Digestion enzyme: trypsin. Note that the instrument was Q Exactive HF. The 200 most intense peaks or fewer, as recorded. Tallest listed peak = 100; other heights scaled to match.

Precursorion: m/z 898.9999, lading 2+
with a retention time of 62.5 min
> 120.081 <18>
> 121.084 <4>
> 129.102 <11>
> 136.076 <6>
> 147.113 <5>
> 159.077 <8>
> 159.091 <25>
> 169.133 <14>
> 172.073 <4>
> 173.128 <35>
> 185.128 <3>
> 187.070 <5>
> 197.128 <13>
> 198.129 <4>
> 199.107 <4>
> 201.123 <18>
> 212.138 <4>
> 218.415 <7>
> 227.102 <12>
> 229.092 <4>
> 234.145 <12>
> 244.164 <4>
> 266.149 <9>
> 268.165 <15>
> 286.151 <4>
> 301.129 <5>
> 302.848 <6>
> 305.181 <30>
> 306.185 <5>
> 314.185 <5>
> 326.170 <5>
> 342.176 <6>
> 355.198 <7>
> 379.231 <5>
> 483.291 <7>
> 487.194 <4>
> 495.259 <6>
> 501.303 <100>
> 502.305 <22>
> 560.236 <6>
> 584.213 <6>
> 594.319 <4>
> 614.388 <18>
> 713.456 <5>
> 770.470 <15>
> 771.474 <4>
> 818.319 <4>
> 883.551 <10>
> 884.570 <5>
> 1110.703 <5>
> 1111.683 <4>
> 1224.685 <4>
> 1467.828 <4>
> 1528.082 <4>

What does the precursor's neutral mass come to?
The m/z less the proton mass (1.00728), all multiplied by 2, is 1795.985 Da.

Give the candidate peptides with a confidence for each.
SIEGWNGGLLGVIPVASK
Est. probability: 99%

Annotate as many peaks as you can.
y1-18 129.102 | y1 147.113 | internal AS 159.077 | Imm-W 159.091 | internal PV-28 169.133 | internal NG 172.073 | a2 173.128 | internal EG 187.070 | internal PV 197.128 | b2 201.123 | internal NGG 229.092 | y2 234.145 | internal PVA 268.165 | internal WN 301.129 | y3 305.181 | y3+i 306.185 | internal NGGL 342.176 | internal PVAS 355.198 | y5-18 483.291 | internal EGWN 487.194 | y5 501.303 | y5+i 502.305 | y6 614.388 | y7 713.456 | y8 770.470 | y8+i 771.474 | y9 883.551 | y15 1467.828

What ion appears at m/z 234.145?
The peak at m/z 234.145 is assigned to y2, which represents the last 2 residues (SK), charge 1+.

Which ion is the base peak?
m/z 501.303 represents y5, namely the last 5 residues (PVASK), charge 1+.